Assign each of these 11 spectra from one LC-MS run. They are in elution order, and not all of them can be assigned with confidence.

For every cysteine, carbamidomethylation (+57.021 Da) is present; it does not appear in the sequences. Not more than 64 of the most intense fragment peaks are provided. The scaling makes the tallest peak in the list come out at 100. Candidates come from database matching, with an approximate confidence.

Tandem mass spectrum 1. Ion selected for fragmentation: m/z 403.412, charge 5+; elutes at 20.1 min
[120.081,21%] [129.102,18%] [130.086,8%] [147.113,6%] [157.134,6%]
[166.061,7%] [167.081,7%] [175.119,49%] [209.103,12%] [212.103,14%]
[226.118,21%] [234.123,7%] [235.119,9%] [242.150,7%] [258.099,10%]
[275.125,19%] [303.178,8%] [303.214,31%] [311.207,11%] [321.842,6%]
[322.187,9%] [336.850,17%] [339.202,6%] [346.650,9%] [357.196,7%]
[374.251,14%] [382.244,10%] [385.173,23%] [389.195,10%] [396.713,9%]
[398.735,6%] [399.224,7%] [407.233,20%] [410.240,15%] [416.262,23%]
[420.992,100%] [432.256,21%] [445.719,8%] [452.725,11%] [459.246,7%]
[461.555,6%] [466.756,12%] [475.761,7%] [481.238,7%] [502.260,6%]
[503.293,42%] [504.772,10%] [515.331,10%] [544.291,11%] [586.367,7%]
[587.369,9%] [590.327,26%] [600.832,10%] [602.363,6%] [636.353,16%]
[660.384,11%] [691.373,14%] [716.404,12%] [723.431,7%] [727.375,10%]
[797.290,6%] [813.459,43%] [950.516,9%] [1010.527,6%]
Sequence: LAHAM(+15.99)GAHVVAFTTSEAKR
Confidence: 0.99
Chemical formula: C87H141N27O26S
Matched intensity: 27%
Precursor neutral mass: 2012.024 Da
Residues whose order the peaks leave open: L1-H3, A4-V9, A11-F12
What each peak is:
120.08  F immonium
157.13  a2
175.12  y1
303.21  y2
322.19  b3
374.25  y3
396.71  y7^2
452.73  b9^2
502.26  b10^2
503.29  y4
590.33  y5
691.37  y6
1010.53  y9

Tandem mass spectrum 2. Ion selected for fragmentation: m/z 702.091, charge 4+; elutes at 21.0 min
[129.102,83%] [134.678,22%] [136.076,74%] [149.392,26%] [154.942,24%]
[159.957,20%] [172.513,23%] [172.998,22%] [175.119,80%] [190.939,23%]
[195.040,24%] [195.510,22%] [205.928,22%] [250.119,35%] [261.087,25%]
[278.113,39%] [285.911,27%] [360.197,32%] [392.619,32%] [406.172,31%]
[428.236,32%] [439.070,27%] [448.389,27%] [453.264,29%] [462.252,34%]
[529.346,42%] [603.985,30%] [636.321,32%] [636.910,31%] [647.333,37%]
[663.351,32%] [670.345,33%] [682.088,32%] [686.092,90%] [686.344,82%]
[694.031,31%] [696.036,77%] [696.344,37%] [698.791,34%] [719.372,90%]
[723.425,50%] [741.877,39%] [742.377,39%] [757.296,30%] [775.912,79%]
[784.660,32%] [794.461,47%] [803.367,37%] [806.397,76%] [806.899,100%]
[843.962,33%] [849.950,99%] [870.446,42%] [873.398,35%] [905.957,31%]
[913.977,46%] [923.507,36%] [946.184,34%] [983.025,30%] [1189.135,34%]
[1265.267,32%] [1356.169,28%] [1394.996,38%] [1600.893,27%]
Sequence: RSM(+15.99)VM(+15.99)TEAQKESTAYHEAGHAIIGR
Confidence: 0.90
Chemical formula: C116H189N37O40S2
Matched intensity: 35%
Precursor neutral mass: 2804.335 Da
Residues whose order the peaks leave open: R1-Q9, S12-Y15, G19-H20, A21-G24
What each peak is:
136.08  Y immonium
175.12  y1
462.25  y9^2
529.35  y5
686.09  precursor-64^4
686.34  precursor-64^4 iso1
723.43  y7
741.88  y14^2
742.38  y14^2 iso1
794.46  y8
803.37  b7-64
806.40  y15^2
806.90  y15^2 iso1
870.45  y16^2
873.40  b15^2
923.51  y9

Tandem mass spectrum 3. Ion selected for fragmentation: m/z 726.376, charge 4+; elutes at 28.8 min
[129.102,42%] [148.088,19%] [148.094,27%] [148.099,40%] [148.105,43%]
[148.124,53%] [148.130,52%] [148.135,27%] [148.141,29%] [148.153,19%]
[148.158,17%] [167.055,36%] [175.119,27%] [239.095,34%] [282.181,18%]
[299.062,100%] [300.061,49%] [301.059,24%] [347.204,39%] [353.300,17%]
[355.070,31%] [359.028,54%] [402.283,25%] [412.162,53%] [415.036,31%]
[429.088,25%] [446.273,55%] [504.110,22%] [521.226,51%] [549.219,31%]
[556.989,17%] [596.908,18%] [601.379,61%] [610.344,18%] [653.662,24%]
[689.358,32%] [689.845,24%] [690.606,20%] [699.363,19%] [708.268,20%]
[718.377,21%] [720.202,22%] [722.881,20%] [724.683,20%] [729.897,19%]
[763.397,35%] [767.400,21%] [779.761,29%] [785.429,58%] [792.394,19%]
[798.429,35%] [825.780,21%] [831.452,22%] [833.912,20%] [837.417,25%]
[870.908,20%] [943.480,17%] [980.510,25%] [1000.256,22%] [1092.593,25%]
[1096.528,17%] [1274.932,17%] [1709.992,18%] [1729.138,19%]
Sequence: (-17.03)-QYHHPLAIHLDHHTKFDDIAQKVR
Confidence: 0.90
Chemical formula: C132H196N40O35
Matched intensity: 20%
Precursor neutral mass: 2901.475 Da
Residues whose order the peaks leave open: Q1-H3, P5-I8, H9-T14, K15-F16, D17-I19, A20-Q21, K22-V23
What each peak is:
175.12  y1
402.28  y3
412.16  b3
521.23  a4
549.22  b4
601.38  y5
610.34  y10^2
653.66  b16^3
785.43  y20^3
943.48  b8
980.51  y16^2

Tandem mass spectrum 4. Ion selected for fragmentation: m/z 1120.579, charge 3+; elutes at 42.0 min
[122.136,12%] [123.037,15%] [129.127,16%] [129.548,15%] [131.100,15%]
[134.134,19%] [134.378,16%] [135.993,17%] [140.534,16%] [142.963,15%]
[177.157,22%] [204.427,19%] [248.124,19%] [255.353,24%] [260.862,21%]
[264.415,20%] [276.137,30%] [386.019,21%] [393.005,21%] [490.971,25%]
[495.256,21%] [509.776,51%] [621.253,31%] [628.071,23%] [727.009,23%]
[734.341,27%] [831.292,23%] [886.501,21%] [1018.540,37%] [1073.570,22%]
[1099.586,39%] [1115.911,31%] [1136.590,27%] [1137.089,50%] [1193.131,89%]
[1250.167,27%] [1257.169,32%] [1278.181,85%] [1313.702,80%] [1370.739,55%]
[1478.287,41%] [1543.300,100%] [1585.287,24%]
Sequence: M(+15.99)KETDIAGILTSTHTIALVGASDKPDRPSYR
Confidence: 0.90
Chemical formula: C144H239N41O49S
Matched intensity: 41%
Precursor neutral mass: 3358.715 Da
Residues whose order the peaks leave open: M1-K2, T4-D5, G8-I9, T11-D23, K24-R31
What each peak is:
276.14  b2
509.78  y8^2
621.25  b5
734.34  b6
1018.54  y8
1136.59  y21^2
1137.09  y21^2 iso1
1193.13  y22^2
1278.18  y24^2
1313.70  y25^2
1478.29  y28^2

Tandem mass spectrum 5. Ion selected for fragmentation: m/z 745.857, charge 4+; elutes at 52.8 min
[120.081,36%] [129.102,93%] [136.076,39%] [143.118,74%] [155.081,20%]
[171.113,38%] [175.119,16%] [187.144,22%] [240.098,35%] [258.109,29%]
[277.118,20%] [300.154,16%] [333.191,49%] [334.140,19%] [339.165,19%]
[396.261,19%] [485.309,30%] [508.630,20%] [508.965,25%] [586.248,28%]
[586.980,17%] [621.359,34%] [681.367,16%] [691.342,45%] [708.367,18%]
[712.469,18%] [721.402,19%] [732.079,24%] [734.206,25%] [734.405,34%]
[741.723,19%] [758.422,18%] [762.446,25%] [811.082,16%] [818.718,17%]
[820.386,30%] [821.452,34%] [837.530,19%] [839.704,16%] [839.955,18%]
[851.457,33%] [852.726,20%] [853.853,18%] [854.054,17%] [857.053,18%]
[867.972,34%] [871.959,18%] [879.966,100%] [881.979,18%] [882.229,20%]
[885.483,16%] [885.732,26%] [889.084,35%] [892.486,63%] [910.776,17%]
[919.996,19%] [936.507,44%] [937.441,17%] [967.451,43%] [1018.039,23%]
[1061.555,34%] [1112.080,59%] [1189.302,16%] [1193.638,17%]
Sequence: AVEQVSTEM(+15.99)FRKEYAEVFEGTAEWK
Confidence: 0.90
Chemical formula: C133H198N32O44S
Matched intensity: 28%
Precursor neutral mass: 2979.399 Da
Residues whose order the peaks leave open: A1-V2, Q4-V5, S6-V17, G20-E23, W24-K25
What each peak is:
120.08  F immonium
129.10  y1-18
136.08  Y immonium
143.12  a2
171.11  b2
300.15  b3
333.19  y2
334.14  int FEG
691.34  y6
818.72  y20^3
820.39  y7
937.44  y23^3
967.45  y8

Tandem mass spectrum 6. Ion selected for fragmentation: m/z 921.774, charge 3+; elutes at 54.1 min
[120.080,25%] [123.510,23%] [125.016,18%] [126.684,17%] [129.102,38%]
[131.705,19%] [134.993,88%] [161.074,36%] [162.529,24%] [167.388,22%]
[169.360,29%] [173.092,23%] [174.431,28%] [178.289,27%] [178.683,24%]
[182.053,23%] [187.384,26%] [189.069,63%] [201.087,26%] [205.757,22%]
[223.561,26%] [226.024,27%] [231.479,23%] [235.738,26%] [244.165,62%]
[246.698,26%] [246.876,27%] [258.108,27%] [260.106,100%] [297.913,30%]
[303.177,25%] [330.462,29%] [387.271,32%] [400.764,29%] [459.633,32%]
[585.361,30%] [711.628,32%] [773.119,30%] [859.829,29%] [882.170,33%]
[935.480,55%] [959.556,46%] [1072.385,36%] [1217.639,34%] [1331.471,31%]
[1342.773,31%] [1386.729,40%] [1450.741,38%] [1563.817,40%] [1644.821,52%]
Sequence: GMAAEGNTYTGFLYAGLM(+15.99)IDKQGNPK
Confidence: 0.60
Next best: none of these, 0.40
Precursor neutral mass: 2762.300 Da
What each peak is:
120.08  F immonium
129.10  y1-18
161.07  a2
189.07  b2
244.17  y2
258.11  int AEG
260.11  b3
1386.73  y13-64
1450.74  y13
1563.82  y14

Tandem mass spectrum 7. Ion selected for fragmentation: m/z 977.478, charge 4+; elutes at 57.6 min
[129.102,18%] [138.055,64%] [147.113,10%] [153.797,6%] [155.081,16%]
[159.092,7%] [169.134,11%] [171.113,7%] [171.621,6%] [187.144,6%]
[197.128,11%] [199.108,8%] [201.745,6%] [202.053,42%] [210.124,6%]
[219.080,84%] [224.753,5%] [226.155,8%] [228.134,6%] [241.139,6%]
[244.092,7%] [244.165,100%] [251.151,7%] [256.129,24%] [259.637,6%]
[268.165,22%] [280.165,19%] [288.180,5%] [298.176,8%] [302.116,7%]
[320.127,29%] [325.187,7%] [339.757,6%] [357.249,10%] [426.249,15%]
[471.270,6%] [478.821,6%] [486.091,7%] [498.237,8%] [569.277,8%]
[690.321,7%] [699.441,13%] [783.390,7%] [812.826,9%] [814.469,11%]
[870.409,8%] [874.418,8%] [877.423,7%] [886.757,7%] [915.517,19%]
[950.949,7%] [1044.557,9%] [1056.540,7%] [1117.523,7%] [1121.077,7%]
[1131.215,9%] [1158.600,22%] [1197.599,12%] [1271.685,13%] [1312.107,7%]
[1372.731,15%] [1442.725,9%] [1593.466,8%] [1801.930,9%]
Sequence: AM(+15.99)TPVAWWM(+15.99)LHEETVYKGGDTVTLNETDLTQIPK
Confidence: 0.90
Chemical formula: C174H268N42O56S2
Matched intensity: 63%
Precursor neutral mass: 3905.883 Da
Residues whose order the peaks leave open: A1-M2, P4-V5, A6-K17, G18-V22, L29-Q31
What each peak is:
129.10  y1-18
147.11  y1
155.08  b2-64
159.09  W immonium
169.13  int PV-28
171.11  int VA
197.13  int PV
199.11  int TP
219.08  b2
226.16  y2-18
228.13  int LN
244.09  int NE
244.17  y2
251.15  int LH
256.13  b3-64
268.17  int PVA
280.17  int TPV-18
298.18  int TPV
302.12  b3-18
320.13  b3
357.25  y3
498.24  b5-18
569.28  b6-18
699.44  y6
814.47  y7
915.52  y8
1044.56  y9
1131.22  y29^3
1158.60  y10
1271.69  y11
1372.73  y12
1801.93  y17

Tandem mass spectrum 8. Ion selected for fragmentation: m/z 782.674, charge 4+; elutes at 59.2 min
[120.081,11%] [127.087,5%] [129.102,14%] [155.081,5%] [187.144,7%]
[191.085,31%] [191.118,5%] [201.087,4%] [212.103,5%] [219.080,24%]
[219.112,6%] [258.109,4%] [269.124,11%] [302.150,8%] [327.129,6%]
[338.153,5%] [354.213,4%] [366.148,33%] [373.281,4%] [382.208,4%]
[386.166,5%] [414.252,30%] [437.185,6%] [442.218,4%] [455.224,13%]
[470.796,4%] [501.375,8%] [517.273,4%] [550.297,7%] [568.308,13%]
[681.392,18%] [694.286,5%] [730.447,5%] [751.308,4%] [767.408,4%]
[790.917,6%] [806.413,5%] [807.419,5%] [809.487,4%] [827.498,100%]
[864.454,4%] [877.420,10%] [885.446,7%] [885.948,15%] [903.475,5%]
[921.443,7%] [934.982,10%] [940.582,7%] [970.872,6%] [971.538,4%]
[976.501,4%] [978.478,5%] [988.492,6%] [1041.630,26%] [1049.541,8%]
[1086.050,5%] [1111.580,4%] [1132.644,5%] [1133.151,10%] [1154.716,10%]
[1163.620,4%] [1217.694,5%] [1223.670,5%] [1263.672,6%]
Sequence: M(+15.99)AFAEQGITELSKHVDSLITIPNDKLLK
Confidence: 0.90
Chemical formula: C139H231N35O44S
Matched intensity: 73%
Precursor neutral mass: 3126.667 Da
Residues whose order the peaks leave open: M1-A2, E5-Q6, T9-L18, N23-D24, L26-K28
What each peak is:
120.08  F immonium
129.10  y1-18
155.08  b2-64
187.14  y3^2
191.09  a2
191.12  int AF-28
201.09  int AE
212.10  int PN
219.08  b2
219.11  int AF
258.11  int EQ
302.15  b3-64
327.13  int PND
338.15  a3
366.15  b3
373.28  y3
386.17  int AEQG
414.25  y7^2
437.19  b4
455.22  int PNDK
470.80  y8^2
501.38  y4
568.31  int PNDKL
681.39  int PNDKLL
694.29  b6
730.45  y6
751.31  b7
809.49  y7-18
827.50  y7
940.58  y8
978.48  b18-18^2
1041.63  y9
1132.64  y20^2
1133.15  y20^2 iso1
1154.72  y10
1217.69  y22^2

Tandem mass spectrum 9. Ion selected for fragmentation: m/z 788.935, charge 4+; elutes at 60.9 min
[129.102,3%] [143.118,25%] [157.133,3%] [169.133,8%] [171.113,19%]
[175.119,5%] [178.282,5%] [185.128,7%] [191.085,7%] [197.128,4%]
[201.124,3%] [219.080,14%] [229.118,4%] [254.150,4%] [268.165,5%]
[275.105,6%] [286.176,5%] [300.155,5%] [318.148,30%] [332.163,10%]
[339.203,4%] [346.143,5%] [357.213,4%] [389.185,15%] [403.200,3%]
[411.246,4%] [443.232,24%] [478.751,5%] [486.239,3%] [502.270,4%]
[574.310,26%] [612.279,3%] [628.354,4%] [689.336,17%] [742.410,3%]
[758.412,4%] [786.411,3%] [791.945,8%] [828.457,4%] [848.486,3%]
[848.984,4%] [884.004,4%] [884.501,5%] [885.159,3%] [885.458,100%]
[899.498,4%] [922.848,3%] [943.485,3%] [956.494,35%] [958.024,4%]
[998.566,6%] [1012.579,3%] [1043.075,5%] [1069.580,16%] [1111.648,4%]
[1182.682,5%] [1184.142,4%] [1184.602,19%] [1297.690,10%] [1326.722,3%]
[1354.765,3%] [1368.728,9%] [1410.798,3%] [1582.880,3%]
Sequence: AVM(+15.99)ALTALASDRIDKLVAIDIAPVDYHVR
Confidence: 0.99
Chemical formula: C140H234N38O42S
Matched intensity: 78%
Precursor neutral mass: 3151.711 Da
Residues whose order the peaks leave open: A1-V2, T6-V17, P23-V24, H27-V28
What each peak is:
143.12  a2
157.13  int AL-28
169.13  int PV-28
171.11  b2
175.12  y1
185.13  int AL
191.09  int M(+15.99)A-28
197.13  int PV
201.12  int ID-28
219.08  int M(+15.99)A
229.12  int ID
254.15  b3-64
268.17  int APV
286.18  int ALT
300.16  int AID
318.15  b3
332.16  int M(+15.99)AL
357.21  int IDK
389.19  b4
411.25  y3
443.23  y7^2
478.75  y8^2
502.27  b5
574.31  y4
612.28  int PVDYH
689.34  y5
885.46  y7
956.49  y8
1069.58  y9
1184.60  y10
1297.69  y11
1368.73  y12

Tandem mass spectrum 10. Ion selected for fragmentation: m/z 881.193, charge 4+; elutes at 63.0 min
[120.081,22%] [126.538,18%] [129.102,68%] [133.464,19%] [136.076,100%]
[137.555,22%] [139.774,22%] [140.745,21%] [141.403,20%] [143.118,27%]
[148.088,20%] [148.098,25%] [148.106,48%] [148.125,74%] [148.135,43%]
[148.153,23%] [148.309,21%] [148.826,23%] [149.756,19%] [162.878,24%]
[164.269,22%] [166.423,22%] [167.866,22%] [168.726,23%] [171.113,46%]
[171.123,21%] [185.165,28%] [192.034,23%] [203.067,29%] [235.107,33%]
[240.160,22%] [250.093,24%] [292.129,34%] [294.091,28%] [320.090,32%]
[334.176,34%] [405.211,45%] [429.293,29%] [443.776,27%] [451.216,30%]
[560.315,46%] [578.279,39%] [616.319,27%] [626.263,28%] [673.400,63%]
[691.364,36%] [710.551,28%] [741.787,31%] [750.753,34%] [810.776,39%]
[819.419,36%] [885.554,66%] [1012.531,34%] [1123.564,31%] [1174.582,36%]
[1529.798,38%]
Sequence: IGYAVGSIKEMQEIVDSM(+15.99)TIETYKQISENTK
Confidence: 0.30
Next best: IGYAVGSIKEM(+15.99)QEIVDSMTIETYKQISENTK, 0.30; none of these, 0.40
The fragments leave the site open.
Precursor neutral mass: 3520.743 Da
What each peak is for the leading candidate:
129.10  y1-18
136.08  Y immonium
143.12  a2
171.11  b2
334.18  b3
405.21  b4
578.28  y5
691.36  y6
819.42  y7
1174.58  precursor^3

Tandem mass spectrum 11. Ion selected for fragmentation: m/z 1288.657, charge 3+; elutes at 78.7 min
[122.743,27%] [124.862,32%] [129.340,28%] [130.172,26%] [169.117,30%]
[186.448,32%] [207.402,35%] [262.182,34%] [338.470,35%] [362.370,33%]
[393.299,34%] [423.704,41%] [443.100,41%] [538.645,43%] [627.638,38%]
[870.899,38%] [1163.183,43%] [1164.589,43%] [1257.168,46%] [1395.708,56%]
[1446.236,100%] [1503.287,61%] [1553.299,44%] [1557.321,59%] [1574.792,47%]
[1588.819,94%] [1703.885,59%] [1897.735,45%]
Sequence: AM(+15.99)LQDIATLTGGTVISEEIGM(+15.99)ELEKATLEDLGQAKR
Confidence: 0.60
Next best: none of these, 0.40
Precursor neutral mass: 3862.949 Da
What each peak is:
1395.71  y26^2
1446.24  y27^2
1553.30  y29^2
1588.82  b16

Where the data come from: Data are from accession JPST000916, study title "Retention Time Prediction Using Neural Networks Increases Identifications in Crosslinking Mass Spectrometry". This sample is of Escherichia coli origin. E. coli K-12 lysate SEC-fractionated, crosslinked with DSS, pooled, reduced/alkylated, LysC/trypsin digested, SCX and hSAX fractionated; nano-RP C18 50 cm LC, Q Exactive HF (or Fusion Lumos), top10 stepped-HCD, precursors z=3-6. Recorded for this sample: material: Fanconi anaemia monoubiquitin ligase complex; extract: SCX fractionation; fraction: SCX 25 to 28. Digestion protease: trypsin.